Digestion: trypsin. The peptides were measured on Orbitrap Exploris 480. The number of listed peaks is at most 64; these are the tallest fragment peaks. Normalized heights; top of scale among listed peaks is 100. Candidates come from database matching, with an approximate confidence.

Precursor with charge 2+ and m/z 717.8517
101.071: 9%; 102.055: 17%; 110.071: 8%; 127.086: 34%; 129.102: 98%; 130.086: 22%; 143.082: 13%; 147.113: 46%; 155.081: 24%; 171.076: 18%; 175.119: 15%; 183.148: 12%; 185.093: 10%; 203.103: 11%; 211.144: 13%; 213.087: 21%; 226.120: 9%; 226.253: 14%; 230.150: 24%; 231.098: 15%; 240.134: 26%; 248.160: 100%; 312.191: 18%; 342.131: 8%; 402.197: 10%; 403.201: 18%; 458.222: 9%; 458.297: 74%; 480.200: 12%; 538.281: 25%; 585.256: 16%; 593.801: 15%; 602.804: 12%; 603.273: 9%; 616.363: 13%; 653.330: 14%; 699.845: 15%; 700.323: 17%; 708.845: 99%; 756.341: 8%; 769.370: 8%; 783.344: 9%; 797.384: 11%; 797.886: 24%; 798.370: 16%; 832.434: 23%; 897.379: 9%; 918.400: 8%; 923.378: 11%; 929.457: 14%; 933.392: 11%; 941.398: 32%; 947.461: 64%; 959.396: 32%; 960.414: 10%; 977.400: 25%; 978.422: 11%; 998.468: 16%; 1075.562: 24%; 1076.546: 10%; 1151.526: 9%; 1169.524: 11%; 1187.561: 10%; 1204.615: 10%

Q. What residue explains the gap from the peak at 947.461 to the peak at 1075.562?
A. The residue mass of lysine (K) is 128.095, which matches the gap of 128.101.

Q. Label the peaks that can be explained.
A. 102.055 = a1, 129.102 = y1-H2O, 130.086 = y1-NH3, 147.113 = y1, 183.148 = internal PI-CO, 203.103 = a2, 211.144 = internal PI, 213.087 = b2-H2O, 230.150 = y2-H2O, 231.098 = b2, 248.160 = y2, 312.191 = internal TPI, 342.131 = b3-H2O, 458.297 = y4, 480.200 = b9-H2O 2+, 538.281 = y10 2+, 585.256 = b5-H2O, 593.801 = y11-H2O 2+, 602.804 = y11 2+, 603.273 = b5, 616.363 = y6, 653.330 = y12 2+, 708.845 = parent-H2O 2+, 832.434 = y8, 929.457 = y9-H2O, 947.461 = y9, 959.396 = b9-H2O, 977.400 = b9, 1075.562 = y10, 1169.524 = b11-H2O, 1187.561 = b11, 1204.615 = y11

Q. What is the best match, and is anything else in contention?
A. ETEKDDTGTPITK
How sure: confident

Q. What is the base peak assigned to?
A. Identity of m/z 248.160: y2 - the last 2 residues (TK), charge 1+.

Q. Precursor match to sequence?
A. The m/z should be 717.8516 in theory, so the error is +0.2 ppm.